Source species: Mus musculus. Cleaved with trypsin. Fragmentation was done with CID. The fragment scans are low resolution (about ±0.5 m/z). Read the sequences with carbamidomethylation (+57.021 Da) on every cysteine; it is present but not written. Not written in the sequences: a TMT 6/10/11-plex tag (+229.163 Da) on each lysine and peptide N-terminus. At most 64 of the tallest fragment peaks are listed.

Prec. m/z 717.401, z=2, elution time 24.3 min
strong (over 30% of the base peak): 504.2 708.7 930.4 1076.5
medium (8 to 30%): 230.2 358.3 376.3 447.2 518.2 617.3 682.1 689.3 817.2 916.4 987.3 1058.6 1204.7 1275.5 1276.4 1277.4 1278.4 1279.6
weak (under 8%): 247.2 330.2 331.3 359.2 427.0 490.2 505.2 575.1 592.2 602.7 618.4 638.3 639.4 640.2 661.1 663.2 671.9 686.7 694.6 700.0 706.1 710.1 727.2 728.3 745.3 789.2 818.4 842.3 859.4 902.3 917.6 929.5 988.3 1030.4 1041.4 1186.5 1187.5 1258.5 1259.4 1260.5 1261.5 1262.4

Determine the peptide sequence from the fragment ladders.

Precursor record: m/z 717.401 | charge 2+ | neutral mass 1432.787 Da.

y ladder from the C-terminus, baseline water + proton = 19.018:
y1 376.3: +357.3 = K(+229.16)
y2 447.2: +70.9 = A
y3 504.2: +57.0 = G
y4 617.3: +113.1 = L/I
y5 745.3: +128.0 = Q
y6 859.4: +114.1 = N
y7 916.4: +57.0 = G
y8 1076.5: +160.1 = C(+57.02)
Spacing between the final y ion and MH+: 357.3 = Q with the terminal +229.16

The b ladder begins at 1.007 (a proton) and is read from the N-terminus:
b1 358.3: +357.3 = Q with the terminal +229.16
b2 518.2: +159.9 = C(+57.02)
b3 575.1: +56.9 = G
b4 689.3: +114.2 = N
b5 817.2: +127.9 = Q
b6 930.4: +113.2 = L/I
b7 987.3: +56.9 = G
b8 1058.6: +71.3 = A
Step from the final b ion to the whole peptide (MH+ - H2O): 357.2 = K(+229.16)

The assignment is QCGNQIGAK, and calculation gives its mass as 1432.786 Da. Caveat: nothing in these steps tells L from I.

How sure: almost certain
Peak labels: 330.2 (a1), 358.3 (b1), 376.3 (y1), 447.2 (y2), 490.2 (a2), 504.2 (y3), 505.2 (y3 isotope), 518.2 (b2), 575.1 (b3), 617.3 (y4), 618.4 (y4 isotope), 689.3 (b4), 708.7 (prec-H2O++), 728.3 (y5-NH3), 745.3 (y5), 817.2 (b5), 818.4 (b5 isotope), 842.3 (y6-NH3), 859.4 (y6), 902.3 (a6), 916.4 (y7), 917.6 (y7 isotope), 930.4 (b6), 987.3 (b7), 988.3 (b7 isotope), 1030.4 (a8), 1058.6 (b8), 1076.5 (y8)